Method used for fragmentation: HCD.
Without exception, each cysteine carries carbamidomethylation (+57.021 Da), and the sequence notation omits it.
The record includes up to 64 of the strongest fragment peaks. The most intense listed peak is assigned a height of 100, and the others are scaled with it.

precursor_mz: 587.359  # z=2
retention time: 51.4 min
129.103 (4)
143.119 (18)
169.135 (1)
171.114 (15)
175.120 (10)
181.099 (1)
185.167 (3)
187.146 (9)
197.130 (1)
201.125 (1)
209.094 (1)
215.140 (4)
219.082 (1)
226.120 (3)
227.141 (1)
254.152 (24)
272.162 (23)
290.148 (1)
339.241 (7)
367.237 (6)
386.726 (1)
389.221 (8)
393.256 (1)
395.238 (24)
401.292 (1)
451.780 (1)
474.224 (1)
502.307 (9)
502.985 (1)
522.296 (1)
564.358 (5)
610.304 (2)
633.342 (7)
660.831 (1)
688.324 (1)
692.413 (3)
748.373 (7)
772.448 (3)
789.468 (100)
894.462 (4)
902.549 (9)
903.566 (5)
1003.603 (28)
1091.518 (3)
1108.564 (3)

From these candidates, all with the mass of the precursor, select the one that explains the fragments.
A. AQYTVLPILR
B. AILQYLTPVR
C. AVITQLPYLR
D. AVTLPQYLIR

D, sequence AVTLPQYLIR.

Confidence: 99%
Peak annotations: 143.119 a2; 171.114 b2; 175.120 y1; 187.146 int TL-CO; 197.130 int TL-H2O; 201.125 int VT; 215.140 int TL; 226.120 int PQ; 254.152 b3-H2O; 272.162 b3; 367.237 b4-H2O; 386.726 y6-NH3++; 395.238 y6++; 401.292 y3; 451.780 y7++; 502.307 y8++; 564.358 y4; 692.413 y5; 772.448 y6-NH3; 789.468 y6; 902.549 y7; 1003.603 y8
Probable second peptide in the scan: EPVITKEDVDMLVDR [z=3] - 290.148 y2; 389.221 y3; 633.342 y5; 748.373 y6; 1091.518 y9